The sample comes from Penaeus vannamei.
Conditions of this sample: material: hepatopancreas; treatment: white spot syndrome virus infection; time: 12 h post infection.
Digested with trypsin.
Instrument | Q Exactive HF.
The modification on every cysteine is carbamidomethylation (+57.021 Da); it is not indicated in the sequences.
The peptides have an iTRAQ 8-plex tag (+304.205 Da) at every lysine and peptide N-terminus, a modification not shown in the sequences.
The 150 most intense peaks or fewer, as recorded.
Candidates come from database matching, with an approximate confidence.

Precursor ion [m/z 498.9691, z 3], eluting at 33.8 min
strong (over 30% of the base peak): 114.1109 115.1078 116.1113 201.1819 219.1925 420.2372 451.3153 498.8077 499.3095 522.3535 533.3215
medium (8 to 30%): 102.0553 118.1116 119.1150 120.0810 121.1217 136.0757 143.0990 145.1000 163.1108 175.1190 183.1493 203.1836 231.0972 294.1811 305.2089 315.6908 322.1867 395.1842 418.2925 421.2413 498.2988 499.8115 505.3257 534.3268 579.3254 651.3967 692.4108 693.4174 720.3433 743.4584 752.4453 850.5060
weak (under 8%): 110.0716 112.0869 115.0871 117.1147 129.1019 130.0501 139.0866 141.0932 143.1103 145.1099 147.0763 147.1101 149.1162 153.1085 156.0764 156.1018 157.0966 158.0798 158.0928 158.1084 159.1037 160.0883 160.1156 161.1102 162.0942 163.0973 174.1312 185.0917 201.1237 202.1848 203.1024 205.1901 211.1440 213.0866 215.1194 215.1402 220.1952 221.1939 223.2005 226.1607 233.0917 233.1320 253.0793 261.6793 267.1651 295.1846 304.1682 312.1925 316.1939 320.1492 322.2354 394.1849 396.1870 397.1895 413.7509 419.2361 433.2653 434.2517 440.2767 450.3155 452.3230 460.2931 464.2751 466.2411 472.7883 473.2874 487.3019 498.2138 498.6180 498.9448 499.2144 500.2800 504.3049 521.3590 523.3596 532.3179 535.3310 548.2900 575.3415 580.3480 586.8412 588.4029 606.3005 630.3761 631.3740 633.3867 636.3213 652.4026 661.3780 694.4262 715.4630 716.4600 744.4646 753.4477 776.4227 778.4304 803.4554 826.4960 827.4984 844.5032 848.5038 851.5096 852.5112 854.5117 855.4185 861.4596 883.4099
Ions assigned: 451.3153 y1 +K, 226.1607 y1(2+), 522.3535 y2 +A, 261.6793 y2(2+), 651.3967 y3 +E, 752.4453 y4 +T, 433.2653 y5(2+) +L, 420.2372 b1 +D, 533.3215 b2 +L, 630.3761 b3 +P, 743.4584 b4 +L, 844.5032 b5 +T, 633.3867 y3-18, 848.5038 y5-17, 472.7883 y6-18(2+), 826.4960 b5-18, 505.3257 a2, 715.4630 a4, 294.1811 int. PLT-18, 312.1925 int. PLT, 102.0553 Imm-E, 305.2089 cleaved tag, 114.1109 reporter, 115.1078 reporter, 116.1113 reporter, 117.1147 reporter, 118.1116 reporter, 119.1150 reporter, 121.1217 reporter, 295.1846 int. PLT-18 iso1, 421.2413 b1 iso1, 452.3230 y1 iso1, 473.2874 y6-18(2+) iso1, 523.3596 y2 iso1, 534.3268 b2 iso1, 535.3310 b2 iso2, 631.3740 b3 iso1, 652.4026 y3 iso1, 716.4600 a4 iso1, 744.4646 b4 iso1, 753.4477 y4 iso1, 827.4984 b5-18 iso1
Top hit: DLPLTEAK (firm, 99%)
PTMs: only the fixed ones | Elemental formula: C53[13C]14H115N15[15N]2O20 | Precursor error: -4.0 ppm | Intensity explained: 49% | Bond coverage: 7 of 7 | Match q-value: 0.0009 | Source protein: PH domain-containing protein (C7M84_011497, A0A423T189) | Order taken from the database: none